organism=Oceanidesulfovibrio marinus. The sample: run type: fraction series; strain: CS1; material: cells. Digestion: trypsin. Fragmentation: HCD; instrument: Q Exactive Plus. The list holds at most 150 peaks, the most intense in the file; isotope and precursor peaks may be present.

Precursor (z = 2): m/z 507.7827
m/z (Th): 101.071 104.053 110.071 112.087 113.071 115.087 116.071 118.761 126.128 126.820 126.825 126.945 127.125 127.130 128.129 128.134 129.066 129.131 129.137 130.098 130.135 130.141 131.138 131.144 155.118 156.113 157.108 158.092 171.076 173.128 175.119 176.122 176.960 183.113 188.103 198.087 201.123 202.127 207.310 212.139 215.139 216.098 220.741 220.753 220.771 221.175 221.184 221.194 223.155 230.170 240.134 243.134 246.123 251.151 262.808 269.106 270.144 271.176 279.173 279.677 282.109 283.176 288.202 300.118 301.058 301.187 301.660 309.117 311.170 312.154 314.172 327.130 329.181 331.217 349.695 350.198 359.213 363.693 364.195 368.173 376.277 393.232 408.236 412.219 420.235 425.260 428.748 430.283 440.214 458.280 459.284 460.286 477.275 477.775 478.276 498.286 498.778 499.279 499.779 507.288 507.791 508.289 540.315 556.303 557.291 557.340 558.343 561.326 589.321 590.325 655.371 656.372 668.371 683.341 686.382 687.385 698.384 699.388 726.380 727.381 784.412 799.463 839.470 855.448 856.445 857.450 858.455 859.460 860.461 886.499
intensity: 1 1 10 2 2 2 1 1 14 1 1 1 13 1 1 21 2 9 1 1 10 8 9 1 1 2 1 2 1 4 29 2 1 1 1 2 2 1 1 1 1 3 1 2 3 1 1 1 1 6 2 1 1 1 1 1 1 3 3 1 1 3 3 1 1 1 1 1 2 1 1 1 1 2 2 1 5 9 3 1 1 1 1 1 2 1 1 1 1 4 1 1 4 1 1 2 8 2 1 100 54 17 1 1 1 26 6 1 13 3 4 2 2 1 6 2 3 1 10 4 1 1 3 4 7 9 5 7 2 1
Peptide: AGSLEPTAIR [very high]
Share of listed intensity explained: 36%; Cleavages seen: 7 of 9; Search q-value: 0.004
Fragment ions: 175.119 y1, 288.202 y2, 460.286 y4, 557.340 y5, 279.173 y5^2, 686.382 y6, 799.463 y7, 886.499 y8, 216.098 b3, 329.181 b4, 157.108 y1-18, 158.092 y1-17, 271.176 y2-17, 540.315 y5-17, 668.371 y6-18, 198.087 b3-18, 311.170 b4-18, 440.214 b5-18, 101.071 a2, 188.103 a3, 301.187 a4, 498.778 p-18^2, 270.144 internal PTA, 112.087 R-17 immonium, 126.128 tag reporter, 127.125 tag reporter, 127.130 tag reporter, 128.129 tag reporter, 128.134 tag reporter, 129.131 tag reporter, 129.137 tag reporter, 130.135 tag reporter, 130.141 tag reporter, 131.138 tag reporter, 131.144 tag reporter, 176.122 y1 iso1, 279.677 y5^2 iso1, 499.279 p-18^2 iso1, 499.779 p-18^2 iso2, 558.343 y5 iso1, 687.385 y6 iso1